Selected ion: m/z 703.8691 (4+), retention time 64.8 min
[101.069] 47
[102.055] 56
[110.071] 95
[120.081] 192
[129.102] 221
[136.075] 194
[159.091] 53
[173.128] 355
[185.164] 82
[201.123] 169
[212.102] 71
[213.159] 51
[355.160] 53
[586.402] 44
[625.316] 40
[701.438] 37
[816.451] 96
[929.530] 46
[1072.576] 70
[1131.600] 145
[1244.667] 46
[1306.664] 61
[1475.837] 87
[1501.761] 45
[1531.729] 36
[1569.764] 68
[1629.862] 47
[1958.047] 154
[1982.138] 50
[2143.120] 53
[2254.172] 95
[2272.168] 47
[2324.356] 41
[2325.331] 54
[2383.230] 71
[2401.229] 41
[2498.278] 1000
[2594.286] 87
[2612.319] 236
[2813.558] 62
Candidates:
- SLNPEQWSQLKEQISDIDDAVRKL: firm, 99%
Chemical formula: C122H198N34O42; Calculated mass: 2811.4403 Da; Precursor error: +2.5 ppm; Explained intensity: 71%; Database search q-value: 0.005; Protein's organism: Homo sapiens; Observed mass: 2811.447 Da; Stretches of unproven order: S1-L2, S8-L10, E12-Q13, S15-D16, A20-L24
Interpreted peaks:
- 101.07: imm(Q)
- 102.06: imm(E)
- 159.09: imm(W)
- 173.13: a2+
- 201.12: b2+
- 212.10: int(NP)
- 355.16: int(PEQ)
- 586.40: y5+
- 701.44: y6+
- 816.45: y7+
- 929.53: y8+
- 1072.58: y18++
- 1131.60: y10+
- 1244.67: y11+
- 1306.66: y22++
- 1501.76: y13+
- 1629.86: y14+
- 1958.05: y17+
- 2254.17: y19-H2O+
- 2272.17: y19+
- 2383.23: y20-H2O+
- 2401.23: y20+
- 2498.28: y21+
- 2594.29: y22-H2O+
- 2612.32: y22+

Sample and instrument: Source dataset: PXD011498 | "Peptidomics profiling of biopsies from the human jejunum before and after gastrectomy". Source organism: Homo sapiens. Sample details: material: jejunum biopsy tissue; extract: peptides, guanidine HCl homogenate, acetonitrile precipitation, HLB solid phase extraction, reduced and alkylated. There was no protease digestion in this experiment. For these measurements the instrument was Q Exactive.